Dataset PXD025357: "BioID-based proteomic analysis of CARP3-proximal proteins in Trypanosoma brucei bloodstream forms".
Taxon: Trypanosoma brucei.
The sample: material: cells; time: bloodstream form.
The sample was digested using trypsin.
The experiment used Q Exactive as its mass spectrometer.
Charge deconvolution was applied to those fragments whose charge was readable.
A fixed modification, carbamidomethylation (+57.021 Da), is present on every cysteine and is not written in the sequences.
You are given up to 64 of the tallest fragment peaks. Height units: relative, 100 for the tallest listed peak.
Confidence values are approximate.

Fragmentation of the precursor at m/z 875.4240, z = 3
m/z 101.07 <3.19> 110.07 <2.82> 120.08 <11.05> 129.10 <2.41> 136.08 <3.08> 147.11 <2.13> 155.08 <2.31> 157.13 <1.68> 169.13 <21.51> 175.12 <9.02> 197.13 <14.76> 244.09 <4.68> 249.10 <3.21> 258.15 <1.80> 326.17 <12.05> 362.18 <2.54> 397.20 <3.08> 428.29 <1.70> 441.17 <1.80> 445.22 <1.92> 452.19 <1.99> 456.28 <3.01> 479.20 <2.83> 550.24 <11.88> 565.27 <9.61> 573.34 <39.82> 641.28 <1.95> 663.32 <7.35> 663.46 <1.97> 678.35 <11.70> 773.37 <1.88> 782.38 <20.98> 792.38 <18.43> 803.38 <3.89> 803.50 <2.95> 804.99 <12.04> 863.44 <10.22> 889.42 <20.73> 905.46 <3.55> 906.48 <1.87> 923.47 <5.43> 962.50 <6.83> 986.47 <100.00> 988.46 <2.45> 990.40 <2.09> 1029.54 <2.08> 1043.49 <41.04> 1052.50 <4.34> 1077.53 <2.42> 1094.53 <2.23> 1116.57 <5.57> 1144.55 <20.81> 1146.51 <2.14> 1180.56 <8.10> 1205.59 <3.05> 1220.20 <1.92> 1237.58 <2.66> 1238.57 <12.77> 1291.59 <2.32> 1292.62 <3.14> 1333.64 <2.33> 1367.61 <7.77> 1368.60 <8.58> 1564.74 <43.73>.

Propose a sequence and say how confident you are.
1. AHENIINAVDGAQFTGPPEIASCGR	0.99

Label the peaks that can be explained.
y1	175.12
y4	479.20
y5	550.24
y6	663.32
y7	792.38
y8	889.42
y8^2+	445.22
y9	986.47
y10	1043.49
y11	1144.55
y12	1291.59
b4	452.19
b5	565.27
b6	678.35
b8	863.44
b9	962.50
b10	1077.53
b12	1205.59
b13	1333.64
b15-NH3	1564.74
b15-H2O^2+	782.38
internal GP	155.08
internal EN	244.09
imm(Q)	101.07
imm(H)	110.07
imm(F)	120.08

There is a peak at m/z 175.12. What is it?
m/z 175.12 is identified as y1, representing the last residue (R), charge 1+.